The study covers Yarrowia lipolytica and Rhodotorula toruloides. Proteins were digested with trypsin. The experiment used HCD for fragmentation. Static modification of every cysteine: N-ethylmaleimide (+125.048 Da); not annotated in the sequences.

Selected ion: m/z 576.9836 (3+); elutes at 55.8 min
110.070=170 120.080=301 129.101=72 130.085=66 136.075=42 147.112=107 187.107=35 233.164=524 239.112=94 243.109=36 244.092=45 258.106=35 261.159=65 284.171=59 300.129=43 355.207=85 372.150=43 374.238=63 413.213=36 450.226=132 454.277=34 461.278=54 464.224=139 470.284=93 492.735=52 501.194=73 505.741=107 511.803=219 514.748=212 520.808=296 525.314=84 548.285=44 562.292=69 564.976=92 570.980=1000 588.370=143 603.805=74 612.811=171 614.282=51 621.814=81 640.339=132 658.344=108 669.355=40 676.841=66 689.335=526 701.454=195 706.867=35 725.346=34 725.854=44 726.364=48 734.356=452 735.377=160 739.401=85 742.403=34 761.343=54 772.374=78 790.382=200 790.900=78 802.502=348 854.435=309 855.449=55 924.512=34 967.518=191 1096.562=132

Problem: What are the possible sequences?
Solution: GRVNFDTHTITLGGLK
Confidence in the match: almost certain
Runners-up: none in contention

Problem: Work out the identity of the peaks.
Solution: 570.980 (prec-H2O^3+); 689.335 (b6); 802.502 (y8); 120.080 (F immonium); 520.808 (y10^2+); 511.803 (y10-H2O^2+); 514.748 (b9^2+); 790.382 (b7); 701.454 (y7); 612.811 (b11-H2O^2+); 110.070 (H immonium); 735.377 (b14^2+); 588.370 (y6); 464.224 (b8^2+); 147.112 (y1); 505.741 (b9-H2O^2+); 239.112 (internal TH); 470.284 (y9^2+); 621.814 (b11^2+); 772.374 (b7-H2O); 129.101 (y1-H2O); 130.085 (y1-NH3); 374.238 (y4); 461.278 (y9-H2O^2+); 669.355 (b12-H2O^2+); 706.867 (b13^2+)
Likely interfering peptide: FIDGAQEIDVDAVAHK (3+), giving 261.159 (b2); 284.171 (y2); 355.207 (y3); 454.277 (y4); 525.314 (y5); 640.339 (y6); 761.343 (b7); 854.435 (y8); 967.518 (y9); 1096.562 (y10)